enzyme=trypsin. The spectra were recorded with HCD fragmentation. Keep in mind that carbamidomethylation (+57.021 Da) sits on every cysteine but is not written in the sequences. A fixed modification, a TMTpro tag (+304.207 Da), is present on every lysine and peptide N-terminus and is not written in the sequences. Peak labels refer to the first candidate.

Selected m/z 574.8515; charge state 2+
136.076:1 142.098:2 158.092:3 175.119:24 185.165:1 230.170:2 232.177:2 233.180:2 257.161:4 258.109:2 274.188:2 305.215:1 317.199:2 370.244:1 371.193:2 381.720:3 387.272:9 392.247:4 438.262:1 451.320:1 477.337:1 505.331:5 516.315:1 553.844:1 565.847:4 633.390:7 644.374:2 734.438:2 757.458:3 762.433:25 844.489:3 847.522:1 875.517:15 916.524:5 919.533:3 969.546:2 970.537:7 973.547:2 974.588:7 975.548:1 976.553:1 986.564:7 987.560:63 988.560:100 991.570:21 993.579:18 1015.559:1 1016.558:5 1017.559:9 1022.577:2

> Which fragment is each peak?
175.12 [y1], 274.19 [y2], 387.27 [y3], 516.32 [y4], 644.37 [y5], 757.46 [y6], 392.25 [b1], 505.33 [b2], 633.39 [b3], 762.43 [b4], 875.52 [b5], 974.59 [b6], 158.09 [y1-NH3], 257.16 [y2-NH3], 370.24 [y3-NH3], 477.34 [a2], 734.44 [a4], 847.52 [a5], 565.85 [parent-H2O(2+)], 371.19 [int. IQE], 305.22 [tag ion]

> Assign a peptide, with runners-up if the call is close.
SIQELVR, probability 99%